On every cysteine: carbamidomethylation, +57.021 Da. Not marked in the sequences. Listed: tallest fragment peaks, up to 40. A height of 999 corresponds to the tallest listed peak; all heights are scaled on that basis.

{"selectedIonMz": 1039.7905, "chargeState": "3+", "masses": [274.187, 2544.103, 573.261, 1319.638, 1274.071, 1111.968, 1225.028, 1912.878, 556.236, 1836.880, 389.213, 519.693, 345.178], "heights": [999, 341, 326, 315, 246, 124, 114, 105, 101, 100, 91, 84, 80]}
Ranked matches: {"[Acetyl]-SSKNNPPEPCQYCGHPFSLHFSDDVR": 0.60}
Observed mass: 3116.350 Da
Explained peaks: 274.19 (y2), 345.18 (b3), 389.21 (y3), 556.24 (b5-NH3), 573.26 (b5), 1319.64 (y11)

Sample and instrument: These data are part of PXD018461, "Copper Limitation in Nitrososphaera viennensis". Sample: Nitrososphaera viennensis EN76. The sample: strain: EN76; material: cells; treatment: copper limitation (TETA chelator); time: 13 days; extract: TRIzol protein extract. Peptides were produced with trypsin as the protease. Instrument = Q Exactive Plus. Where isotope peaks gave a fragment's charge, it was converted to its singly charged m/z.